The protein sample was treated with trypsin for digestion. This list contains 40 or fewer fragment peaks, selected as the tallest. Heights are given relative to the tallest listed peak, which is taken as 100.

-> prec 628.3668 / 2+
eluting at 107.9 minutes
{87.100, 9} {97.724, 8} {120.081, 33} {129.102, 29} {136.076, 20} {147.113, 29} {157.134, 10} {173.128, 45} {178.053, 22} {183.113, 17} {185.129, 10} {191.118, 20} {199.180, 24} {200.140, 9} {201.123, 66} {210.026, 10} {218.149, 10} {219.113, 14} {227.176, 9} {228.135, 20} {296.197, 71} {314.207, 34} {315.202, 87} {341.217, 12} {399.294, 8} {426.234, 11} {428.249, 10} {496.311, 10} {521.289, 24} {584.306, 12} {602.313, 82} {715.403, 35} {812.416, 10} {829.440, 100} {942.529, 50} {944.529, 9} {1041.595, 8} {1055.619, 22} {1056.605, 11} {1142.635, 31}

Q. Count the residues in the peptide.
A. It contains 12 residues.

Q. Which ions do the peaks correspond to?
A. y8 829.440 | y3 315.202 | y6 602.313 | b3-H2O 296.197 | b2 201.123 | y9 942.529 | a2 173.128 | y7 715.403 | b3 314.207 | y11 1142.635 | y1-H2O 129.102 | y1 147.113 | LL-CO internal 199.180 | LN internal 228.135 | b2-H2O 183.113 | y6-H2O 584.306 | LLN internal 341.217 | y4-H2O 426.234 | y8-NH3 812.416 | SLLN internal 428.249 | y2 218.149 | LL internal 227.176 | y2-H2O 200.140

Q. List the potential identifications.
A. ISLLNIGTEPAK [firm, 99%]

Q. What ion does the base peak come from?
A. The signal at m/z 829.440 corresponds to y8, namely the last 8 residues (NIGTEPAK), charge 1+.